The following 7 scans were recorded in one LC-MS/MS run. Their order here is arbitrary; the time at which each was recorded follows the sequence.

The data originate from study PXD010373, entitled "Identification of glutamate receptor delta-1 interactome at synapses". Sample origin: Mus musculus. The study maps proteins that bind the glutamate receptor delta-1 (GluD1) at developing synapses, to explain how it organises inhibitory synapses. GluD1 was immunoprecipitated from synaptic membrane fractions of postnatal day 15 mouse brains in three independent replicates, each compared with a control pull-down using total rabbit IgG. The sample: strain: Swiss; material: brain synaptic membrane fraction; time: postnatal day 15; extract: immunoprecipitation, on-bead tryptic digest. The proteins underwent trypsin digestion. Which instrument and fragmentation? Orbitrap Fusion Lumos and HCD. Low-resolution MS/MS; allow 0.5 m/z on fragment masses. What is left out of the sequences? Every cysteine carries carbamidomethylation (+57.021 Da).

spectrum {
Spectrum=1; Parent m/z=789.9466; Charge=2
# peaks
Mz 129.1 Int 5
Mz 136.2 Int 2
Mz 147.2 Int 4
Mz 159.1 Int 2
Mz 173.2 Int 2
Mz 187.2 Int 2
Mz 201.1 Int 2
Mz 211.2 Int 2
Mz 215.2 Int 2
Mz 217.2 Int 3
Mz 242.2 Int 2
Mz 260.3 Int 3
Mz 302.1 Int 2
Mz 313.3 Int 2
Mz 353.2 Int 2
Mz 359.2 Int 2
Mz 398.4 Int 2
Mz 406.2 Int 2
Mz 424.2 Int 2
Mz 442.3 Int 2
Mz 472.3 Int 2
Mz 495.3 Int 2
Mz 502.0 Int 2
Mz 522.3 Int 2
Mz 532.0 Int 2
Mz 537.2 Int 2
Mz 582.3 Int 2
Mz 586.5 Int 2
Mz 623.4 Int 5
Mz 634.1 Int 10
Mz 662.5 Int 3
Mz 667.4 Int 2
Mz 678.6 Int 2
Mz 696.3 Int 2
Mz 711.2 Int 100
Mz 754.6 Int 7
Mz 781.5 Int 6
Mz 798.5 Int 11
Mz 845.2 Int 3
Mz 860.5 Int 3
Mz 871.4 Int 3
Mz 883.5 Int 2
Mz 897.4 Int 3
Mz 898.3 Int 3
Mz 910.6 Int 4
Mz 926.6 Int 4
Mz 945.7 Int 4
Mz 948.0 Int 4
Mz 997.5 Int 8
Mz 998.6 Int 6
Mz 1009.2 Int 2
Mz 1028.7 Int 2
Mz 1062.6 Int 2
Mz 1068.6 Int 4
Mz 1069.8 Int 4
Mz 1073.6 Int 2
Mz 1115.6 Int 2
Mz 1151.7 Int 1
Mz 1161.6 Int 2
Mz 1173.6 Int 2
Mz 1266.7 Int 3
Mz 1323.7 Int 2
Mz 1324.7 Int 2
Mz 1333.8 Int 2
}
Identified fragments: 129.1 [y1-H2O]; 147.2 [y1]; 159.1 [b2]; 242.2 [y2-H2O]; 260.3 [y2]; 313.3 [b4]; 359.2 [y3]; 634.1 [y12^2]; 662.5 [y13^2]; 711.2 [y14^2]; 754.6 [y15^2]; 798.5 [y7]; 860.5 [b10-H2O]; 926.6 [y8]; 997.5 [y9]; 998.6 [y9+i]; 1068.6 [y10]; 1266.7 [y12]; 1323.7 [y13]; 1324.7 [y13+i]
Rank 1: ASPGPTAAQPTQLVLK (confidence 0.99)
Elution time: 50.5 minutes

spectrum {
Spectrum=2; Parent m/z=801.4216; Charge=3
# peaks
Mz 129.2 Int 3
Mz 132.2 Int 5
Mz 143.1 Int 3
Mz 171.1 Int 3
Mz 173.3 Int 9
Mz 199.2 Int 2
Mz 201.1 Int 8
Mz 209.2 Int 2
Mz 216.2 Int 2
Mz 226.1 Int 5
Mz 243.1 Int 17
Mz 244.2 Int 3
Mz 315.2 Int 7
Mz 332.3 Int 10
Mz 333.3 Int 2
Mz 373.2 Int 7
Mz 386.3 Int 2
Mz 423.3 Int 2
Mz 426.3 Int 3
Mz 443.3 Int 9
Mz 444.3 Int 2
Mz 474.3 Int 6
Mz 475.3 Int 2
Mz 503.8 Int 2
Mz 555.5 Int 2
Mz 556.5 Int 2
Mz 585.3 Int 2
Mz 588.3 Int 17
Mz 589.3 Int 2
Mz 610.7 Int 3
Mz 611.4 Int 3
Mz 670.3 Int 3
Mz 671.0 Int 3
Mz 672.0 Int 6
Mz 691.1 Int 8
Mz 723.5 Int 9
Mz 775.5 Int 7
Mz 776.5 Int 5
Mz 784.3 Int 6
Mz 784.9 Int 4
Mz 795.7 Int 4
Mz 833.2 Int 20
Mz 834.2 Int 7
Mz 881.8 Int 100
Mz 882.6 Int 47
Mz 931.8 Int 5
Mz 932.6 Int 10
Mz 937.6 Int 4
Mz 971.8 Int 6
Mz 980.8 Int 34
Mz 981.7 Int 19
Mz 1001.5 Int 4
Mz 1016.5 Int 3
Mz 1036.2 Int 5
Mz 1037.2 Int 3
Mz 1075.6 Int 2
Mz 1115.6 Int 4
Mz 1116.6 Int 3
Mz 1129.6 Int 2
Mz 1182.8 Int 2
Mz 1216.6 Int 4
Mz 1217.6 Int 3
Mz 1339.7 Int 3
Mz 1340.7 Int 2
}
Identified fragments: 173.3 [a2]; 201.1 [b2]; 315.2 [b3]; 386.3 [y3]; 426.3 [b4-NH3]; 443.3 [b4]; 444.3 [b4+i]; 585.3 [y5]; 588.3 [y16^3]; 833.2 [y15^2]; 881.8 [y16^2]; 980.8 [y18^2]; 1016.5 [y9]; 1129.6 [y10]; 1339.7 [y12]; 1340.7 [y12+i]
Rank 1: SLNQPTPPPMPILSQSEAKNPR (confidence 0.99)
Elution time: 56.4 minutes

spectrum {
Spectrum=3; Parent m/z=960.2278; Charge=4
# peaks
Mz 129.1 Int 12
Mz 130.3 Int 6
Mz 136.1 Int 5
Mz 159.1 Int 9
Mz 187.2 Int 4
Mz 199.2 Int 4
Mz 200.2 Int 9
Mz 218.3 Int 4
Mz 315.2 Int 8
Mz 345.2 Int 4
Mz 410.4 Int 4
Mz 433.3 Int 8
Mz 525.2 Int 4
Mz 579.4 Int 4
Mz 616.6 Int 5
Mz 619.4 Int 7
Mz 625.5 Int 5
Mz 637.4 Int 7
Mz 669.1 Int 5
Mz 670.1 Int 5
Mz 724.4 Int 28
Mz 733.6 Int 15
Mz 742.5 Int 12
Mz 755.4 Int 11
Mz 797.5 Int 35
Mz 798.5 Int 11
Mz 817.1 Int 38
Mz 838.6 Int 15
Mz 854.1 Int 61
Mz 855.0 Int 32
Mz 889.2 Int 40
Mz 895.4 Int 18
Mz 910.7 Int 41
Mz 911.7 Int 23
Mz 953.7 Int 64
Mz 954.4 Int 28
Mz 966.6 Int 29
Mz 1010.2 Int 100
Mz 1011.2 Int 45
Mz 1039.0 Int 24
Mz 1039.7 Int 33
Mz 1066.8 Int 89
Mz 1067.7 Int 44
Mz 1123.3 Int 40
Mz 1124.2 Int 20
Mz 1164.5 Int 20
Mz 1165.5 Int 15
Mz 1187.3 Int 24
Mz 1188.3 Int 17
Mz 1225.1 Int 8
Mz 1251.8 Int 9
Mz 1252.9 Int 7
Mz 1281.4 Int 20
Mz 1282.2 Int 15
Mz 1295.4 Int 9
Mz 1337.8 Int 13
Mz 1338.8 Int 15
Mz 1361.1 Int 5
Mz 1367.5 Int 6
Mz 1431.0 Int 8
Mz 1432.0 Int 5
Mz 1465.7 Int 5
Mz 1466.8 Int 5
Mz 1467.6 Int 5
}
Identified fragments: 129.1 [y1-H2O]; 159.1 [Imm-W]; 200.2 [b2]; 218.3 [y2]; 315.2 [b3]; 433.3 [y4]; 625.5 [b12^2]; 637.4 [b6]; 669.1 [b13^2]; 724.4 [b7]; 733.6 [b14^2 or y6]; 797.5 [b15^2]; 817.1 [b22^3]; 838.6 [y15^2]; 854.1 [b16^2]; 889.2 [y16^2]; 910.7 [b17^2]; 953.7 [y17^2]; 1010.2 [y18^2]; 1039.0 [y28^3]; 1066.8 [y19^2]; 1123.3 [y20^2]; 1164.5 [y11]; 1165.5 [y11+i]; 1187.3 [y21^2]; 1251.8 [y22^2]; 1281.4 [b23^2]; 1295.4 [y23^2]; 1337.8 [b24^2]; 1431.0 [b26^2]; 1465.7 [b14]
Rank 1: AKDPPQSPPDSESEQLLLETERLLGEASSNWSQAK (confidence 0.99)
Elution time: 98.5 minutes

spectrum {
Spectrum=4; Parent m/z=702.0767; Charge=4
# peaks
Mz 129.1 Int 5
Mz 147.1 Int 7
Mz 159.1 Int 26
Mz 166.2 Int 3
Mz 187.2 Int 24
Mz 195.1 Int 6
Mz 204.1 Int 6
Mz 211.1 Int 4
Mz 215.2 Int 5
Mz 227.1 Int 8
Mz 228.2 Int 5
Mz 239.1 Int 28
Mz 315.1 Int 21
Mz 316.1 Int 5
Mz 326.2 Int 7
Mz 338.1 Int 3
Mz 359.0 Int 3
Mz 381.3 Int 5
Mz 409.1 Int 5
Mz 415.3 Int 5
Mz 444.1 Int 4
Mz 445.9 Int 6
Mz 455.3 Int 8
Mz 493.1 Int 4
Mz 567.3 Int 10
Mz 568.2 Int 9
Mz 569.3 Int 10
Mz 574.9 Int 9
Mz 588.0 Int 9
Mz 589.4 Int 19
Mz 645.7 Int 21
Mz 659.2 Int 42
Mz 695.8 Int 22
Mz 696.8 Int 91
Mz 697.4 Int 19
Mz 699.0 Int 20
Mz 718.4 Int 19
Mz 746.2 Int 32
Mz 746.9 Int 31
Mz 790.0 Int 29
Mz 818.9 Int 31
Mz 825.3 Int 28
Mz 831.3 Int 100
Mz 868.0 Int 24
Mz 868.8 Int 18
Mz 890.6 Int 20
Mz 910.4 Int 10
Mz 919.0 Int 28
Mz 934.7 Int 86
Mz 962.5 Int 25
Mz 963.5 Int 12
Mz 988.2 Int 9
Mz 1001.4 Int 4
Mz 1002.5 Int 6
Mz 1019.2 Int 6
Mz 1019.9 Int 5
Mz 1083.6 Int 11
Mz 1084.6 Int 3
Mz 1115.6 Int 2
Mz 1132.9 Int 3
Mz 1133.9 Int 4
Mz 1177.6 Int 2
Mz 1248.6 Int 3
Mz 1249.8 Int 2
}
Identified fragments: 129.1 [y1-H2O]; 147.1 [y1]; 159.1 [a2]; 187.2 [b2]; 315.1 [b3]; 381.3 [y7^2]; 445.9 [y8^2]; 567.3 [y11^2]; 746.2 [y15^2]; 790.0 [y16^2]; 831.3 [y26^3]; 890.6 [y8 or y19^2]; 919.0 [y20^2]; 962.5 [y21^2]; 1019.2 [y22^2]; 1083.6 [b11 or y23^2]
Rank 1: SVQPEVELSGGSGSGGDEGADESRGASRK (confidence 0.99)
Elution time: 26.9 minutes

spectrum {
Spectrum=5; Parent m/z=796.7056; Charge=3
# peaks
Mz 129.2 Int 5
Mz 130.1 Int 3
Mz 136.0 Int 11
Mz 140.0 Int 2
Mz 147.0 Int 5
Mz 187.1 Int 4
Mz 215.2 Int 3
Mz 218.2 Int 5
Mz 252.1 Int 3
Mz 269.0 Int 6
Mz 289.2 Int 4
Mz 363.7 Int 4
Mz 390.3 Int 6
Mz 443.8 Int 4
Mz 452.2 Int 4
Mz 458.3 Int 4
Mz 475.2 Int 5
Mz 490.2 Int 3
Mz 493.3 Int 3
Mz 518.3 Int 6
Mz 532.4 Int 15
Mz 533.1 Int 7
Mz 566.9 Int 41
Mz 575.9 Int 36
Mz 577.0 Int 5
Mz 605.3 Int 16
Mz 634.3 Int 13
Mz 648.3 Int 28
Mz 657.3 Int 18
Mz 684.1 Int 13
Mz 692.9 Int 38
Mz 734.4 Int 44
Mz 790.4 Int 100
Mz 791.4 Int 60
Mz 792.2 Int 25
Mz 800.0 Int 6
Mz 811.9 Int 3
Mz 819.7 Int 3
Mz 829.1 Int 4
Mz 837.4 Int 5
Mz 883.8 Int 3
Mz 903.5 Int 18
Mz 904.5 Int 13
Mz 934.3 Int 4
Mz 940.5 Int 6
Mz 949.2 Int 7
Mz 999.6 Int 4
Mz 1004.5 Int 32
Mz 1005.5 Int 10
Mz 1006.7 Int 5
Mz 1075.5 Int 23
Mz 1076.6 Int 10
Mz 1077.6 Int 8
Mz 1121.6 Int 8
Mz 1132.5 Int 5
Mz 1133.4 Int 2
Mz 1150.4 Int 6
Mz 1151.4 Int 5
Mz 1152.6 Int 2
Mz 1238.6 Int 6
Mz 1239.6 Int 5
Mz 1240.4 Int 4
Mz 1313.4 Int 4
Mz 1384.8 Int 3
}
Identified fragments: 136.0 [Imm-Y]; 147.0 [y1]; 218.2 [y2]; 269.0 [b2]; 289.2 [y3]; 390.3 [y4]; 452.2 [y9^2]; 493.3 [b4]; 518.3 [y5]; 532.4 [b10^2]; 566.9 [b11-H2O^2]; 575.9 [b11^2]; 605.3 [y6]; 648.3 [b12-H2O^2]; 657.3 [b12^2]; 684.1 [b13-H2O^2 or b13-NH3^2]; 692.9 [b13^2]; 734.4 [b14-H2O^2]; 790.4 [y8]; 791.4 [y8+i]; 800.0 [b15^2]; 811.9 [y16-H2O^2]; 903.5 [y9]; 904.5 [y9+i]; 1004.5 [y10]; 1005.5 [y10+i]; 1075.5 [y11]; 1076.6 [y11+i]; 1121.6 [b22^2]; 1132.5 [b11-H2O]; 1150.4 [b11]; 1151.4 [b11+i]; 1238.6 [y12]; 1239.6 [y12+i]; 1313.4 [b12]
Rank 1: MHSHPSASNNSYATLGQSQTAAK (confidence 0.99)
Elution time: 22.2 minutes

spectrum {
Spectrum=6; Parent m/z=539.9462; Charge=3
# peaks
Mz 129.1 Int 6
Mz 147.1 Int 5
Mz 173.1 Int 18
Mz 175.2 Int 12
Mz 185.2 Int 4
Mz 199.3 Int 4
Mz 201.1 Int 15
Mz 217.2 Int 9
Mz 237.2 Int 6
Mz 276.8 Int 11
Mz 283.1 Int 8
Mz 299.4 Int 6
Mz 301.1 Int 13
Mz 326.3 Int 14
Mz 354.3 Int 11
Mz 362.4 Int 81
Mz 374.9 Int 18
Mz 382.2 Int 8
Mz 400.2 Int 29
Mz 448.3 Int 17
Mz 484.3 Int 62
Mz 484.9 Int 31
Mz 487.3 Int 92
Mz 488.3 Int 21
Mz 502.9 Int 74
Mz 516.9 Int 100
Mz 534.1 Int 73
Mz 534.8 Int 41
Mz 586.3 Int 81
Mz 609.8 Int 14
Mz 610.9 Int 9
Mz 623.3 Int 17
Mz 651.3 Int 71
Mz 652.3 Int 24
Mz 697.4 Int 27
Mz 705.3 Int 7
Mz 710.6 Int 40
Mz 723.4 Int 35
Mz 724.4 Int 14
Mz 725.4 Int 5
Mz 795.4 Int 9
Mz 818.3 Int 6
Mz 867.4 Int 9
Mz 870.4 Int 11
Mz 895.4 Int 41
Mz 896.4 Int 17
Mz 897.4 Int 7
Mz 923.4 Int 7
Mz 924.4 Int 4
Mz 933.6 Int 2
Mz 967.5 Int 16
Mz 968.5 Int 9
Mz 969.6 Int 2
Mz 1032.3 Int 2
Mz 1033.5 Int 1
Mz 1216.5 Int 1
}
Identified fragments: 175.2 [y1]; 276.8 [b4^2]; 299.4 [b7^3]; 326.3 [b5^2]; 362.4 [y7^2]; 374.9 [b6^2]; 382.2 [y4-H2O]; 400.2 [y4]; 448.3 [b7^2]; 484.3 [y9^2]; 487.3 [y5]; 488.3 [y5+i]; 516.9 [b8^2]; 586.3 [y6]; 609.8 [b10^2]; 623.3 [a5]; 651.3 [b5]; 652.3 [b5+i]; 705.3 [y7-H2O]; 723.4 [y7]; 724.4 [y7+i]; 867.4 [a7]; 870.4 [y8]; 895.4 [b7]; 896.4 [b7+i]; 967.5 [y9]; 968.5 [y9+i]
Rank 1: EREHVPFHVSPGAR (confidence 0.99)
Elution time: 22.9 minutes

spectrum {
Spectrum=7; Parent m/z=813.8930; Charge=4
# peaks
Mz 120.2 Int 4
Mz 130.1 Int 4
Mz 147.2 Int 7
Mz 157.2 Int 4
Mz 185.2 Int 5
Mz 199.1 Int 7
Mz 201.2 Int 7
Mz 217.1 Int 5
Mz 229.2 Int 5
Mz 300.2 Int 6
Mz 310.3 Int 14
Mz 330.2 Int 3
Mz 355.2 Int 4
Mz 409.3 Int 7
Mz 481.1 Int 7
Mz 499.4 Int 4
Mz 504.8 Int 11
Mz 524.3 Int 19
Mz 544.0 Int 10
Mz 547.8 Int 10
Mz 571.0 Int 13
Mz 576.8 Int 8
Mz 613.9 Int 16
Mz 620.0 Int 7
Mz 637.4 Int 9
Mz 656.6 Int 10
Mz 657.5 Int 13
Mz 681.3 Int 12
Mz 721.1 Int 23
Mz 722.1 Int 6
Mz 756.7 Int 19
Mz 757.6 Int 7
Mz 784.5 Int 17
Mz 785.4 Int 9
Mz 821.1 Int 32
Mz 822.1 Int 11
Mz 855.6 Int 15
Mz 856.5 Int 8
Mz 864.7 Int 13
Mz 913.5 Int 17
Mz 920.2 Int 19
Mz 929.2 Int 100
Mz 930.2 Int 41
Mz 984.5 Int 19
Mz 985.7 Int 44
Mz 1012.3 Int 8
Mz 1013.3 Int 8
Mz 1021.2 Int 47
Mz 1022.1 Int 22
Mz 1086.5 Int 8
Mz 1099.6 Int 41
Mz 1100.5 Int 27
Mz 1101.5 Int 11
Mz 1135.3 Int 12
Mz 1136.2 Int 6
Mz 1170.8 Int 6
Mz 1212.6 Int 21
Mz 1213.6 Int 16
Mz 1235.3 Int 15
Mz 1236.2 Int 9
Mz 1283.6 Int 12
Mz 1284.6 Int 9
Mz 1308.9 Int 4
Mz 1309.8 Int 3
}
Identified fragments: 120.2 [Imm-F]; 130.1 [y1-NH3]; 147.2 [y1]; 310.3 [y2]; 409.3 [y3]; 499.4 [b5]; 504.8 [b14^3]; 524.3 [y4]; 544.0 [b10^2]; 547.8 [b15^3]; 637.4 [y5]; 656.6 [b12^2]; 657.5 [b18^3]; 681.3 [b19^3]; 721.1 [b13^2]; 756.7 [b14^2]; 784.5 [y6]; 785.4 [y6+i]; 821.1 [b15^2]; 855.6 [b16-H2O^2]; 864.7 [b16^2]; 913.5 [y7]; 920.2 [b17-H2O^2]; 929.2 [b17^2]; 984.5 [y8]; 985.7 [b18^2]; 1021.2 [b19^2]; 1086.5 [b10]; 1099.6 [y9]; 1100.5 [y9+i]; 1135.3 [b21^2]; 1170.8 [b22^2]; 1212.6 [y10]; 1213.6 [y10+i]; 1235.3 [b23^2]; 1283.6 [y11]; 1284.6 [y11+i]; 1308.9 [b24^2]
Rank 1: RGDGLKTENDPQEAESELALDAEFLDVYK (confidence 0.99)
Elution time: 82.5 minutes